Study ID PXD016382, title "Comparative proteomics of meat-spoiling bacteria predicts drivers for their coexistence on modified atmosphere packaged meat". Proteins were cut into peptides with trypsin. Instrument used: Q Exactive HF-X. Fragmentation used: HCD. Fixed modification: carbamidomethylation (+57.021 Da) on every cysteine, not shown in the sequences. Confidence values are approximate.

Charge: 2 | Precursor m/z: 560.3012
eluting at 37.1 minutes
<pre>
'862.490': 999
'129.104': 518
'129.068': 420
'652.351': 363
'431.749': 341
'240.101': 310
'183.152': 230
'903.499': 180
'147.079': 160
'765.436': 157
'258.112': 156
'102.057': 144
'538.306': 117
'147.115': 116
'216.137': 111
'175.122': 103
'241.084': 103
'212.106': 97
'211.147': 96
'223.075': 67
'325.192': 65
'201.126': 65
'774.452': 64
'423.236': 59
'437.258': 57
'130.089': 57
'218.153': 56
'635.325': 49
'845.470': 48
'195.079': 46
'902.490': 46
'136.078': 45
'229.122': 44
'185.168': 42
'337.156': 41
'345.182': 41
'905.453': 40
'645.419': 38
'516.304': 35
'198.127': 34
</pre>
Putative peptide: EQPLNTYVR 0.99
Modifications: none; Molecular formula: C49H78N14O16; Error: +14.1 ppm; Intensity explained: 61%; Bonds covered: 6 of 8; Protein match: Glutathione biosynthesis bifunctional protein GshAB (gshAB, A0AAW8R9R6); Measured neutral mass: 1118.588 Da; Order not shown by the fragments: E1-Q2, Y7-V8
Assignments: 102.057 -> a1, 136.078 -> immonium Y, 175.122 -> y1, 183.152 -> internal-PL-CO, 211.147 -> internal-PL, 240.101 -> b2-H2O, 241.084 -> b2-NH3, 258.112 -> b2, 325.192 -> internal-PLN, 337.156 -> b3-H2O, 423.236 -> y7-NH3++, 431.749 -> y7++, 437.258 -> y3, 538.306 -> y4, 635.325 -> y5-NH3, 652.351 -> y5, 765.436 -> y6, 845.470 -> y7-NH3, 862.490 -> y7